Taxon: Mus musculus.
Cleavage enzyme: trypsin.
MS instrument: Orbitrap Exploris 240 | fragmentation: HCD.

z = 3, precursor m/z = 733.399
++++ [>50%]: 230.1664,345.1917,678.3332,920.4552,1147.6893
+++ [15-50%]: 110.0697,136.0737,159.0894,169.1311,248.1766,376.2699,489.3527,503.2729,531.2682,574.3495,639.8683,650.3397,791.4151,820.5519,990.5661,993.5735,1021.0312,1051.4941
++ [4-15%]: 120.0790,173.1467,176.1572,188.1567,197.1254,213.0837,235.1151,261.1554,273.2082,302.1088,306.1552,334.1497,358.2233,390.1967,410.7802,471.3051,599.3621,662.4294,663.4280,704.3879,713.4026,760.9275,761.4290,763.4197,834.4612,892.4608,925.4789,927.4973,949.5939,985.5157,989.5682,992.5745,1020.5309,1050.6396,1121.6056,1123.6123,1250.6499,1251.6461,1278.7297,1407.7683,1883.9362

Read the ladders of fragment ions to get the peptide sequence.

The precursor at m/z 733.399, charge 3+, has a neutral mass of 2197.175 Da.

For the y series, read from the C-terminus and start from water plus a proton (19.018):
y1 376.2699: +357.2521 = K(+229.16)
y3 820.5519: +444.2820 = maybe K(+229.16) + S; order not shown
y4 949.5939: +129.0420 = E
y5 1050.6396: +101.0457 = T
y6 1147.6893: +97.0497 = P
y7 1278.7297: +131.0404 = M
y8 1407.7683: +129.0386 = E
End of the y ladder to MH+: 790.41 = an unresolved gap

b ions in order from the N-terminus, measured from a proton (1.007):
b1 345.1917: +344.1844 = D with the terminal +229.16
b2 531.2682: +186.0765 = W
b3 678.3332: +147.0650 = F
b4 791.4151: +113.0819 = L/I
b5 920.4552: +129.0401 = E
b6 1051.4941: +131.0389 = M

Combined: (tmt)-DWFLEMPTE[gap 444.2820]K(tmt). These steps give only the mass of each gap. Mass does not tell L from I, so L stands for either.

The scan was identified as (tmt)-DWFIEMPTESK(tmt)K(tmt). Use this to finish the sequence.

- SK(tmt): calculated 444.290, observed 444.2820
Total: 2197.206 Da calculated, 2197.175 Da from the precursor.

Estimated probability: 0.99
Peak annotations: 120.0790 [imm(F)], 159.0894 [imm(W)], 230.1664 [tag ion], 261.1554 [int(FI)], 306.1552 [int(WF-CO)], 334.1497 [int(WF)], 345.1917 [b1], 376.2699 [y1], 390.1967 [int(FIE)], 410.7802 [y3²⁺], 503.2729 [a2], 531.2682 [b2], 574.3495 [y6²⁺], 639.8683 [y7²⁺], 650.3397 [a3], 678.3332 [b3], 704.3879 [y8²⁺], 760.9275 [y9²⁺], 761.4290 [y9²⁺ isotope], 763.4197 [a4], 791.4151 [b4], 820.5519 [y3], 834.4612 [y10²⁺], 892.4608 [a5], 920.4552 [b5], 927.4973 [y11²⁺], 949.5939 [y4], 1050.6396 [y5], 1051.4941 [b6], 1147.6893 [y6], 1278.7297 [y7], 1407.7683 [y8]